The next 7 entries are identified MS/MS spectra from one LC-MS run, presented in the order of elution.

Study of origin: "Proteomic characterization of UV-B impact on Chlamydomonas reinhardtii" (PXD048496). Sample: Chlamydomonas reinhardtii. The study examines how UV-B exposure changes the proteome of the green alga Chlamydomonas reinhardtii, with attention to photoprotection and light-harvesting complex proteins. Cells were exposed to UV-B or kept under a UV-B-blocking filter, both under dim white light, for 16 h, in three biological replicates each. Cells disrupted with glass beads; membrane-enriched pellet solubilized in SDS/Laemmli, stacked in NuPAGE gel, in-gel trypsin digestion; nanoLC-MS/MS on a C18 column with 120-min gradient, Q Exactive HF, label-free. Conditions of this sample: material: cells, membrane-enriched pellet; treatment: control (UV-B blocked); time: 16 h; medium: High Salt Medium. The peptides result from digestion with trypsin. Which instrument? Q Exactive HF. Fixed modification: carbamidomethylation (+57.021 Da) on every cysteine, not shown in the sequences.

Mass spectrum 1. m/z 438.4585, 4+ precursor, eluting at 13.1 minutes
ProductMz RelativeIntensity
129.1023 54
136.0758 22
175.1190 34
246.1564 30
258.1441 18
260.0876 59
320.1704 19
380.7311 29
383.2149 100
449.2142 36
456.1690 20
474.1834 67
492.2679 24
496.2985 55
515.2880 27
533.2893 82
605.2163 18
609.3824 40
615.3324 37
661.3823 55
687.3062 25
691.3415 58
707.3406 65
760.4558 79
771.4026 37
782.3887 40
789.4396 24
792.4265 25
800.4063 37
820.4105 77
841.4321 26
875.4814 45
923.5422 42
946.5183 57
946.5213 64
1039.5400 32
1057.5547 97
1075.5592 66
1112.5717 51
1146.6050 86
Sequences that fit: {"SGDVDMAEADVKKEEK": "almost certain, 99%"}
Identified fragments:
129.1023 → y1-H2O
258.1441 → y2-H2O
260.0876 → b3
380.7311 → y6^2
456.1690 → b5-H2O
474.1834 → b5
515.2880 → y4-H2O
533.2893 → y4
605.2163 → b6
661.3823 → y5
760.4558 → y6
875.4814 → y7
946.5213 → y8
1057.5547 → y9-H2O
1075.5592 → y9
1146.6050 → y10

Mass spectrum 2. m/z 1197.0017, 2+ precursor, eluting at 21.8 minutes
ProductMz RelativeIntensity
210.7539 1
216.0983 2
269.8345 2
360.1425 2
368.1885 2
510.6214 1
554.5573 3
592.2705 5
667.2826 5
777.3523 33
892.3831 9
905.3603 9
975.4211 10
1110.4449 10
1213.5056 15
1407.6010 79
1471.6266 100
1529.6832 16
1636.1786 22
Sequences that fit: {"GINTEEDYPYTAM(ox)DGQCDVAK": "highly likely, 90%"}
Identified fragments:
216.0983 → internal NT
368.1885 → b4-H2O
592.2705 → y5
777.3523 → y7
892.3831 → y8
905.3603 → b8-NH3
975.4211 → y9-CH4SO
1110.4449 → y10
1471.6266 → y13

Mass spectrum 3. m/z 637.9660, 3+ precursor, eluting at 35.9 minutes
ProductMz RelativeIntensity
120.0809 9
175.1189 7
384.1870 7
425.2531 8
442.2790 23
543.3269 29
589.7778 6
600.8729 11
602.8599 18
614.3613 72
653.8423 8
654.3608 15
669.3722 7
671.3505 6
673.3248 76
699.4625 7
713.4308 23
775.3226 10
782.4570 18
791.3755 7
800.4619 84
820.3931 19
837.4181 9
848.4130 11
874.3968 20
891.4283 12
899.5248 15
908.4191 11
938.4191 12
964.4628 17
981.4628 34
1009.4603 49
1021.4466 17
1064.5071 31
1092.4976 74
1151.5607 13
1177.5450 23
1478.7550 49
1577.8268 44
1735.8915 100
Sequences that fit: {"DTESARDVFAFGGSAPER": "highly likely, 90%"}
Identified fragments:
120.0809 → F immonium
175.1189 → y1
384.1870 → y3-NH3
673.3248 → y7
775.3226 → b7
820.3931 → y8
848.4130 → y16^2
874.3968 → b8
891.4283 → y9
1021.4466 → b9
1064.5071 → a10
1092.4976 → b10

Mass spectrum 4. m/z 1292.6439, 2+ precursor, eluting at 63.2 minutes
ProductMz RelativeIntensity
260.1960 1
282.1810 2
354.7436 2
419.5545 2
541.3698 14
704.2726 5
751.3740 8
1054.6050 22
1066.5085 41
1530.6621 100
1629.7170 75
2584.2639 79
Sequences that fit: {"(pyro)-QTDRPAVSIDGYEDVPTSEPALLK": "highly likely, 90%"}
Identified fragments:
260.1960 → y2
282.1810 → internal PAL
541.3698 → y5
751.3740 → b7
1054.6050 → y10
1066.5085 → b10
1530.6621 → b14
1629.7170 → b15
2584.2639 → p

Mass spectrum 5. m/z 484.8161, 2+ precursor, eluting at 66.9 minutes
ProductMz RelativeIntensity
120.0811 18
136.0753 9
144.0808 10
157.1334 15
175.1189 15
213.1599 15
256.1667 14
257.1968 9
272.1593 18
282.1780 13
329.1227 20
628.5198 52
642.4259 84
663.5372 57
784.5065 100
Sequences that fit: {"ALAAVLAALR": "highly likely, 90%"}
Identified fragments:
157.1334 → a2
175.1189 → y1
213.1599 → internal VL
256.1667 → b3
642.4259 → y6
784.5065 → y8

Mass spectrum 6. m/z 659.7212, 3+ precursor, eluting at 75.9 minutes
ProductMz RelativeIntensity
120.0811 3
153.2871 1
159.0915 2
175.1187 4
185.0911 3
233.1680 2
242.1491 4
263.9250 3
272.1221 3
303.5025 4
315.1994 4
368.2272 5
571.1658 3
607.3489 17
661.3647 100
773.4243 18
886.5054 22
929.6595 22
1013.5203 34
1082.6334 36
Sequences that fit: {"VAAAEAVLVAPVLQQQLTR": "highly likely, 90%"}
Identified fragments:
175.1187 → y1
242.1491 → b3
272.1221 → internal AAE
773.4243 → y6
886.5054 → y7
1082.6334 → y9

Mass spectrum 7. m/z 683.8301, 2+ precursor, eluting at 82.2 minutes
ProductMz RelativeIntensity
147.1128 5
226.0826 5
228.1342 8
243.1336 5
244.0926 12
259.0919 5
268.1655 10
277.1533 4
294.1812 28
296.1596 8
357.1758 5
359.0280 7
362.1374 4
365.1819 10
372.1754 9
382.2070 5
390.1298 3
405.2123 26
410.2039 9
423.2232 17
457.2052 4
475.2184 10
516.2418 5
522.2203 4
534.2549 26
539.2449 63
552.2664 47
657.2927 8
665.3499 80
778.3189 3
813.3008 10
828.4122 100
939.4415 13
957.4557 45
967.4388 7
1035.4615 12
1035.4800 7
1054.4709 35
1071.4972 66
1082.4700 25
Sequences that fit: {"(pyro)-QAINEYLEEFK": "almost certain, 99%"}
Identified fragments:
147.1128 → y1
226.0826 → internal NE-H2O
228.1342 → internal IN
243.1336 → internal LE
244.0926 → internal NE
259.0919 → internal EE
268.1655 → a3
277.1533 → y2-NH3
294.1812 → y2
296.1596 → b3
357.1758 → internal INE
372.1754 → internal LEE
382.2070 → a4
405.2123 → y3-H2O
410.2039 → b4
423.2232 → y3
522.2203 → b5-NH3
534.2549 → y4-H2O
539.2449 → b5
552.2664 → y4
665.3499 → y5
828.4122 → y6
939.4415 → y7-H2O
957.4557 → y7
1054.4709 → y8-NH3
1071.4972 → y8